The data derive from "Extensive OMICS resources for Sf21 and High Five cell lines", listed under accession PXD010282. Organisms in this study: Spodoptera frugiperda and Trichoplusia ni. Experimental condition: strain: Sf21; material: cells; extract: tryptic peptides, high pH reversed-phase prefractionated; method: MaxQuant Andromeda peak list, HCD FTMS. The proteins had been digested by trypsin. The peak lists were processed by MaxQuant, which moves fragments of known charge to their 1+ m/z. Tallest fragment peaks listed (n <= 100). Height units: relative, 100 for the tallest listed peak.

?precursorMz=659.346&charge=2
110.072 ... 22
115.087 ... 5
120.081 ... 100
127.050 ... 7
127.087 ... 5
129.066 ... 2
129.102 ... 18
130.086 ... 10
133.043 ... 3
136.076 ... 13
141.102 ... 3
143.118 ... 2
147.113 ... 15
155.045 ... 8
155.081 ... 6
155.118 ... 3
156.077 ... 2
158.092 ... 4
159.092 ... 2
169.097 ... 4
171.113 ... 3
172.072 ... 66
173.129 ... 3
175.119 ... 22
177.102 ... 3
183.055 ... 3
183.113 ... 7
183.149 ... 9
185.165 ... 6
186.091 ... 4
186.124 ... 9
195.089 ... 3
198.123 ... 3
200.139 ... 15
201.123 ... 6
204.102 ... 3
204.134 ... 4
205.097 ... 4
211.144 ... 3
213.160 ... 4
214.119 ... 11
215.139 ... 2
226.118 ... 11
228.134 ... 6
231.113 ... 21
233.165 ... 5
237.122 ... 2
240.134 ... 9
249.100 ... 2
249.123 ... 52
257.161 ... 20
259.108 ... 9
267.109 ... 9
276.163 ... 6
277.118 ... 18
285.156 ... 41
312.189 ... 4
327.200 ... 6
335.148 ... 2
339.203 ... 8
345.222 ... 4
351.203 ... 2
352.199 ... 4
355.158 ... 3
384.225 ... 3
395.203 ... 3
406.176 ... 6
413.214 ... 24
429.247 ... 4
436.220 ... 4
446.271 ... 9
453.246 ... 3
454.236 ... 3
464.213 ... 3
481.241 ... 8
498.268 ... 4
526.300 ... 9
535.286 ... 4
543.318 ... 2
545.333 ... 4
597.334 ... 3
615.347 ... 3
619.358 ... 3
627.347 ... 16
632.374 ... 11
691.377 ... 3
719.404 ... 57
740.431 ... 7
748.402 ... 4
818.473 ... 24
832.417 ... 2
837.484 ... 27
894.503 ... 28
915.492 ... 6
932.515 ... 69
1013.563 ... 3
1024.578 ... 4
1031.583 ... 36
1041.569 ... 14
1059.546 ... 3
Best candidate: EFFGPLTLHEK
Est. probability: 0.99
Close rivals: none found
Modified residues: none
Molecular formula: C63H92N14O17
Explained intensity: 36%
Cleavages seen: 8 of 10
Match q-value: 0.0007
Neutral mass: 1316.677 Da
Marked peaks: Imm-H at 110.072, Imm-F at 120.081, y1-H2O at 129.102, y1-NH3 at 130.086, y1 at 147.113, a2 at 249.123, b2-H2O at 259.108, b2 at 277.118, TLH internal at 352.199, y3-H2O at 395.203, b3-H2O at 406.176, y3 at 413.214, TLHE internal at 481.241, y4 at 526.300, y5 at 627.347, PLTLHE internal at 691.377, y6 at 740.431, y7 at 837.484, y8 at 894.503, y9 at 1041.569